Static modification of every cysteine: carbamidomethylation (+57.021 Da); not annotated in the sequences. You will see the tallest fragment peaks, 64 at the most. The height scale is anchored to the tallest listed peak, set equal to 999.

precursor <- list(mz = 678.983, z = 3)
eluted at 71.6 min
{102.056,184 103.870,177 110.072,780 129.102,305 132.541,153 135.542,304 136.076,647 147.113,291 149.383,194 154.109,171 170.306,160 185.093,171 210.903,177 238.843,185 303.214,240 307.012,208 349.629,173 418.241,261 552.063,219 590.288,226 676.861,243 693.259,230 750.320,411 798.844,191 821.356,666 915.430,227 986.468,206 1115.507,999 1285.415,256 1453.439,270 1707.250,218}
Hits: {"GDYFRYLAEVACGDDRK": "99%"}
Modified residues: only the fixed ones; Formula: C88H131N25O29S; Monoisotopic mass: 2033.9265 Da; Share of listed intensity explained: 51%; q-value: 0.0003; Protein: 14-3-3 protein theta (Ywhaq, P68254); Position in protein: 123-139; Protein's organism: Mus musculus; Neutral mass: 2033.927 Da; Order taken from the database: G1-L7, G13-D14
Peak assignments: b9 at 1115.507, y7 at 821.356, immonium Y at 136.076, y6 at 750.320, y1-H2O at 129.102, y1 at 147.113, y3 at 418.241, y2 at 303.214, b7 at 915.430, y5 at 590.288, b8 at 986.468, immonium E at 102.056

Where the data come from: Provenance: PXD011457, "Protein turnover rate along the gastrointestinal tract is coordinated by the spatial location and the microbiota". Source organism: Mus musculus. Conditions of this sample: fraction: SAX fraction pH 3. Digestion was done with trypsin. The spectra were recorded with HCD fragmentation.